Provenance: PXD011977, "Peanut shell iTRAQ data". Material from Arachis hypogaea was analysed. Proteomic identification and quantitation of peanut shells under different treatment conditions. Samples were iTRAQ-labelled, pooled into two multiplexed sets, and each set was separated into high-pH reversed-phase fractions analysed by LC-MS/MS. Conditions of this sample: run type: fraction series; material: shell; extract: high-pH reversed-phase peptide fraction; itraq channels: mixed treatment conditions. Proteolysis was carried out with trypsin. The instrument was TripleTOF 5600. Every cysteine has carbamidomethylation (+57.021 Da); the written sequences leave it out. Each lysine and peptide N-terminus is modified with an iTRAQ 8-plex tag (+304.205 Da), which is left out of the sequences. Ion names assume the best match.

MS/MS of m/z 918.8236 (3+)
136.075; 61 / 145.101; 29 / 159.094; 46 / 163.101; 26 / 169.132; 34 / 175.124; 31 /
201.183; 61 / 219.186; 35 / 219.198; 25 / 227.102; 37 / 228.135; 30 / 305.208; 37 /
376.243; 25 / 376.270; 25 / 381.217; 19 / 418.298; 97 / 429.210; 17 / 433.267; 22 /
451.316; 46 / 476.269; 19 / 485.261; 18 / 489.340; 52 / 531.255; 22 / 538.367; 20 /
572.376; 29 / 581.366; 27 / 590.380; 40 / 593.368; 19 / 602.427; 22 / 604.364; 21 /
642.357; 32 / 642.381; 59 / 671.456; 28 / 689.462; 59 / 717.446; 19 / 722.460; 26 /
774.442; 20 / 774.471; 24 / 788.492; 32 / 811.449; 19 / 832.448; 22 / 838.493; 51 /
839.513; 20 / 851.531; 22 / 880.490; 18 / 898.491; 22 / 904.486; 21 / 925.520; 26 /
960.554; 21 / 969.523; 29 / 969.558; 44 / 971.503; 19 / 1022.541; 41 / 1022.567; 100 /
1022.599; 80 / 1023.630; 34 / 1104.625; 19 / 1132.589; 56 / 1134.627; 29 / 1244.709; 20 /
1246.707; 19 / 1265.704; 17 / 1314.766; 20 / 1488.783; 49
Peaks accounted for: y(5) at 642.357 | y(7) at 838.493 | y(8) at 925.520 | y(9) at 1022.567 | b(1) at 418.298 | b(2) at 581.366 | b(4) at 811.449 | b(5) at 898.491 | b(6) at 969.523 | b(7) at 1132.589 | int PSPV at 381.217 | Y immonium at 136.075
Proposed peptide: LYTESAYLNEMLPSPVPEIQR (confidence 99%)
Elemental formula: C117[13C]7H196N29[15N]O38S
Calculated mass: 2753.4253 Da
Share of listed intensity explained: 26%
Bond coverage: 10 of 20
Precursor neutral mass: 2753.449 Da
Stretches of unproven order: T3-E4, L8-L12, P15-V16, P17-R21